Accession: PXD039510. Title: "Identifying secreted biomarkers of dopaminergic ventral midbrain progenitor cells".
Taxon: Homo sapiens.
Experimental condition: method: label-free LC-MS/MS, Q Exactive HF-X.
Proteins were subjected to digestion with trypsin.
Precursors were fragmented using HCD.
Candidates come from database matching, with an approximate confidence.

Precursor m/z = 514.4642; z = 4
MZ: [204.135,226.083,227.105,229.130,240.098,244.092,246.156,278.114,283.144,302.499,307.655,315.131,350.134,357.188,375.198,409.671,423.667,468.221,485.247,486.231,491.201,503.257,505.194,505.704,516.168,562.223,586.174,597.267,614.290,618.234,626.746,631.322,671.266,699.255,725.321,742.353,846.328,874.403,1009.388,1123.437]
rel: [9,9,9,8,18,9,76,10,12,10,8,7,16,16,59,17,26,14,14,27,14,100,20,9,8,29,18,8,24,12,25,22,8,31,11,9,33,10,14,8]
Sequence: GDPEC[+119.0041]HLFYNEQQEAR
Estimated confidence: doubtful
Measured neutral mass: 2053.828 Da
Peak assignments: 246.156 (y2 +AR), 375.198 (y3 +E), 503.257 (y4 +Q), 631.322 (y5 +Q), 874.403 (y7 +NE), 229.130 (y2-NH3), 357.188 (y3-H2O), 485.247 (y4-H2O), 486.231 (y4-NH3), 614.290 (y5-NH3), 742.353 (y6-H2O), 226.083 (int(NE-H2O)), 227.105 (int(PE)), 244.092 (int(NE)), 278.114 (int(YN)), 586.174 (int(PEC[+119.0041]H)), 699.255 (int(PEC[+119.0041]HL)), 846.328 (int(PEC[+119.0041]HLF))